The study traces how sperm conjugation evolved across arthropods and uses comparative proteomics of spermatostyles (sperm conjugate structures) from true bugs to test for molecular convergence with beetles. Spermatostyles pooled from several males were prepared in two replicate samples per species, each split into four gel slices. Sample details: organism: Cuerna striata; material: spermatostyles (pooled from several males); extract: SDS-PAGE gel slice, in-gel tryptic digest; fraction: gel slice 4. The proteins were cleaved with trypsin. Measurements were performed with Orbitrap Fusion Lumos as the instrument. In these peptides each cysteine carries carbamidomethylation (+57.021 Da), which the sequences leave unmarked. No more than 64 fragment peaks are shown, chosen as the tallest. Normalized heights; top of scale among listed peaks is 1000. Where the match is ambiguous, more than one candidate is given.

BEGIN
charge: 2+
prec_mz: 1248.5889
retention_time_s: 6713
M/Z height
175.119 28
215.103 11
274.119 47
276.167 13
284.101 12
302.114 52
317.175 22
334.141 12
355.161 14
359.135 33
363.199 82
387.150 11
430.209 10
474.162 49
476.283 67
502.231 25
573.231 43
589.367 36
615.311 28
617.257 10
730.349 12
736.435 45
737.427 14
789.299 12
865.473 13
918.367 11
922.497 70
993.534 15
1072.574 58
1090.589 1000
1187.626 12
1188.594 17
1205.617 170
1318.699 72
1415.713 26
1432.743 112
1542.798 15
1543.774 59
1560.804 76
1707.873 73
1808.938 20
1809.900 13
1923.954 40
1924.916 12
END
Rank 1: DWGDVDTFQNLDPAGEFIISTR
Estimated confidence: 99%
Modifications: none
Elemental formula: C111H162N28O38
Explained intensity: 95%
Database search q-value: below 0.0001
Source protein: arginine kinase (g.35283, A0A1B6EIN3)
Location: 169-190
Assignments: 175.119 [y1], 215.103 [internal DV], 274.119 [a2], 276.167 [y2], 284.101 [b2-18], 302.114 [b2], 334.141 [internal GEF], 355.161 [internal PAGE], 359.135 [b3], 363.199 [y3], 387.150 [internal GDVD], 474.162 [b4], 476.283 [y4], 502.231 [internal PAGEF], 573.231 [b5], 589.367 [y5], 615.311 [internal PAGEFI], 736.435 [y6], 789.299 [b7], 865.473 [y7], 918.367 [b8-18], 922.497 [y8], 993.534 [y9], 1072.574 [y10-18], 1090.589 [y10], 1188.594 [y11-17], 1205.617 [y11], 1318.699 [y12], 1415.713 [y13-17], 1432.743 [y13], 1542.798 [y14-18], 1543.774 [y14-17], 1560.804 [y14], 1707.873 [y15], 1923.954 [y17]